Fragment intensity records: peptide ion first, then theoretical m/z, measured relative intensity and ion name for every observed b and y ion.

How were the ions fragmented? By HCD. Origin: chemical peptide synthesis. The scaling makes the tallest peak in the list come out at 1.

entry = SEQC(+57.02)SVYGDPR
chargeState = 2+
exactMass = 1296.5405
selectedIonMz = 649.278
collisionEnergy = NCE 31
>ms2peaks
175.119 0.030 (y1)
217.082 0.080 (b2)
272.172 1.000 (y2)
345.140 0.070 (b3)
444.220 0.050 (y4)
505.171 0.030 (b4)
607.283 0.140 (y5)
706.352 0.050 (y6)
793.384 0.130 (y7)
953.415 0.130 (y8)
1081.473 0.040 (y9)
END

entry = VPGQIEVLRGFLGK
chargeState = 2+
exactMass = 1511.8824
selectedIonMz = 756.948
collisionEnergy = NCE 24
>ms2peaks
147.113 0.070 (y1)
197.128 0.030 (b2)
204.134 0.140 (y2)
317.218 0.060 (y3)
382.208 0.100 (b4)
495.293 0.080 (b5)
521.308 0.060 (y5)
624.335 0.060 (b6)
655.385 0.120 (b12(2+))
658.888 0.300 (y12(2+))
677.409 0.050 (y6)
683.896 0.090 (b13(2+))
707.414 1.000 (y13(2+))
790.493 0.060 (y7)
889.562 0.060 (y8)
992.589 0.020 (b9)
1018.604 0.110 (y9)
1131.688 0.120 (y10)
1196.679 0.050 (b11)
1309.763 0.100 (b12)
1316.769 0.090 (y12)
END

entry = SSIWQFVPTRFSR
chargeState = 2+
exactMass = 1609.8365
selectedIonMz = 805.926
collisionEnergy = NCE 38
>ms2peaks
175.071 0.267 (b2)
175.119 1.000 (y1)
262.151 0.133 (y2)
288.155 0.444 (b3)
382.214 0.222 (y6(2+))
409.219 0.333 (y3)
431.748 0.156 (y7(2+))
474.235 0.711 (b4)
505.283 0.178 (y8(2+))
565.320 0.067 (y4)
569.312 0.289 (y9(2+))
602.293 0.222 (b5)
662.352 0.844 (y10(2+))
718.893 0.289 (y11(2+))
749.362 0.178 (b6)
762.410 0.200 (y12(2+))
763.421 0.755 (y6)
862.489 0.222 (y7)
1009.558 0.400 (y8)
1137.616 0.289 (y9)
1323.696 0.133 (y10)
1436.732 0.067 (b12)
END

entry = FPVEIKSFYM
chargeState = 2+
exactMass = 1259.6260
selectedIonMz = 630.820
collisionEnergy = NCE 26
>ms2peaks
150.058 0.170 (y1)
245.128 0.240 (b2)
313.122 0.200 (y2)
344.197 0.100 (b3)
473.239 0.080 (b4)
474.763 0.020 (b8(2+))
508.760 0.040 (y8(2+))
556.295 0.120 (b9(2+))
557.286 1.000 (y9(2+))
586.324 0.070 (b5)
675.317 0.100 (y5)
714.419 0.040 (b6)
788.401 0.150 (y6)
801.451 0.060 (b7)
917.444 0.340 (y7)
948.519 0.110 (b8)
1016.512 0.390 (y8)
1111.582 0.120 (b9)
1113.565 0.070 (y9)
END

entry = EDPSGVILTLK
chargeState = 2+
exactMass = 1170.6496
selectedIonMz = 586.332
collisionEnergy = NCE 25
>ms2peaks
147.113 0.010 (y1)
245.077 0.060 (b2)
260.197 0.010 (y2)
361.245 0.040 (y3)
464.297 1.000 (y9(2+))
474.329 0.050 (y4)
521.811 0.020 (y10(2+))
587.413 0.160 (y5)
686.481 0.020 (y6)
743.503 0.070 (y7)
830.535 0.060 (y8)
927.587 0.120 (y9)
END

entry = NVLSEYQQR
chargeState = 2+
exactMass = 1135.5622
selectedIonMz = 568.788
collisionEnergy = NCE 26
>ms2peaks
175.119 0.020 (y1)
214.119 0.460 (b2)
303.178 0.030 (y2)
327.203 0.160 (b3)
414.235 0.020 (b4)
431.236 0.050 (y3)
462.233 0.060 (y7(2+))
594.299 0.150 (y4)
723.342 0.150 (y5)
810.374 0.720 (y6)
923.458 1.000 (y7)
END

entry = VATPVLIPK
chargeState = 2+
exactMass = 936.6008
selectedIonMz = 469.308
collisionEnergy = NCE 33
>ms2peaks
147.113 0.120 (y1)
171.113 0.780 (b2)
244.166 1.000 (y2)
272.160 0.150 (b3)
333.731 0.570 (y6(2+))
357.250 0.160 (y3)
369.213 0.040 (b4)
384.255 0.110 (y7(2+))
470.334 0.190 (y4)
569.402 0.180 (y5)
666.455 0.500 (y6)
767.503 0.200 (y7)
838.540 0.110 (y8)
END

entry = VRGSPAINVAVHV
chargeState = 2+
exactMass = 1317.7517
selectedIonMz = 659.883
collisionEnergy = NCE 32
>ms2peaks
255.145 1.000 (y2)
256.177 0.020 (b2)
341.206 0.020 (b7(2+))
354.214 0.130 (y3)
398.227 0.220 (b8(2+))
400.230 0.020 (b4)
425.251 0.090 (y4)
447.761 0.310 (b9(2+))
483.280 0.170 (b10(2+))
524.319 0.020 (y5)
532.814 0.020 (b11(2+))
568.320 0.040 (b6)
601.344 0.270 (b12(2+))
610.349 0.130 (y12(2+))
638.362 0.020 (y6)
681.404 0.070 (b7)
795.447 0.220 (b8)
894.516 0.070 (b9)
919.536 0.020 (y9)
965.553 0.320 (b10)
1063.589 0.030 (y11)
1064.621 0.820 (b11)
END

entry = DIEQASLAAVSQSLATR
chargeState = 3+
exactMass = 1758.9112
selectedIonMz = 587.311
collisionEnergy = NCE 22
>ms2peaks
175.119 0.250 (y1)
229.118 1.000 (b2)
347.204 0.500 (y3)
381.709 0.250 (y7(2+))
547.320 0.750 (y5)
675.378 0.500 (y6)
762.410 1.000 (y7)
766.407 0.250 (y15(2+))
899.447 0.500 (b9)
END

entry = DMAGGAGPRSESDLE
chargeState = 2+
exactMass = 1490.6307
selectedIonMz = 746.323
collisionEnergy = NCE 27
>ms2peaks
148.060 0.600 (y1)
247.075 1.000 (b2)
261.145 0.530 (y2)
318.112 0.260 (b3)
375.133 0.110 (b4)
432.155 0.130 (b5)
503.192 0.210 (b6)
560.213 0.100 (b7)
616.254 0.320 (b13(2+))
623.289 0.150 (y13(2+))
672.796 0.320 (b14(2+))
813.367 0.100 (b9)
932.432 0.300 (y8)
989.453 0.790 (y9)
1029.442 0.230 (b11)
1060.491 0.200 (y10)
1116.474 0.140 (b12)
1117.512 0.370 (y11)
1174.533 0.760 (y12)
1231.501 0.720 (b13)
1245.571 0.360 (y13)
1344.585 0.140 (b14)
END

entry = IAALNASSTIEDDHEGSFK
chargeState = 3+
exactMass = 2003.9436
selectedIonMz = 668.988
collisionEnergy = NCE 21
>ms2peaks
185.128 0.432 (b2)
256.166 0.273 (b3)
369.250 0.068 (b4)
483.293 0.023 (b5)
682.802 0.068 (y12(2+))
726.318 0.273 (y13(2+))
761.836 0.273 (y14(2+))
818.858 0.773 (y15(2+))
819.363 0.636 (y7)
875.400 0.341 (y16(2+))
910.919 1.000 (y17(2+))
946.437 0.386 (y18(2+))
1063.433 0.045 (y9)
END